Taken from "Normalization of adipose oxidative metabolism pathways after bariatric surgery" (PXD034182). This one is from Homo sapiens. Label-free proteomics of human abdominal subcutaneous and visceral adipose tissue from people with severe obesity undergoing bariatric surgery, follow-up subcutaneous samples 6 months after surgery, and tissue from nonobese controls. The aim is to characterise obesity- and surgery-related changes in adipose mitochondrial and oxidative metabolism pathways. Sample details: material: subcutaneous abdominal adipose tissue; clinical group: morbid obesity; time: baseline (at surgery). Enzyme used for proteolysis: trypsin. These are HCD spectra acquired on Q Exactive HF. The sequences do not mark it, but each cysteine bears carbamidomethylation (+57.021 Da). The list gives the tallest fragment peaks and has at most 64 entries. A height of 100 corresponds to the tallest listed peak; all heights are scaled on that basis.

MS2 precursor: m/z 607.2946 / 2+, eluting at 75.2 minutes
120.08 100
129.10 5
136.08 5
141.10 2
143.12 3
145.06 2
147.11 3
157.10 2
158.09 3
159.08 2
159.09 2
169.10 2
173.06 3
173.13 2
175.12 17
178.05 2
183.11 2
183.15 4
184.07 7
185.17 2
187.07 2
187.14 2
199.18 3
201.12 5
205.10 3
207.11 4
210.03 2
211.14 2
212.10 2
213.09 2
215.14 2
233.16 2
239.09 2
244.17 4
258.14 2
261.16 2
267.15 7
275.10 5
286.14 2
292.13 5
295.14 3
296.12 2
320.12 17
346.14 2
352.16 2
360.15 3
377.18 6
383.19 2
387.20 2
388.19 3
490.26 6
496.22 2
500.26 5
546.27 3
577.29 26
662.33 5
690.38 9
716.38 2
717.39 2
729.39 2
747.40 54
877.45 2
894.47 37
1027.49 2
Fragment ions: 120.08 = immonium F; 145.06 = a2; 158.09 = y1-17; 173.06 = b2; 173.13 = internal LS-28; 175.12 = y1; 183.11 = internal LS-18; 201.12 = internal LS; 205.10 = internal GF; 258.14 = internal GLS; 267.15 = internal FF-28; 292.13 = a3; 295.14 = internal FF; 320.12 = b3; 352.16 = internal GFF; 360.15 = y3-17; 377.18 = y3; 490.26 = y4; 577.29 = y5; 690.38 = y6; 729.39 = y7-18; 747.40 = y7; 877.45 = y8-17; 894.47 = y8
Leading candidate: DGFFGLSISDR
How sure: confident
Precursor error: -2.4 ppm
Matched intensity: 74%
Bonds covered: 8 of 10
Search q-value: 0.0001
Residues the ladder does not order: D1-G2, S9-D10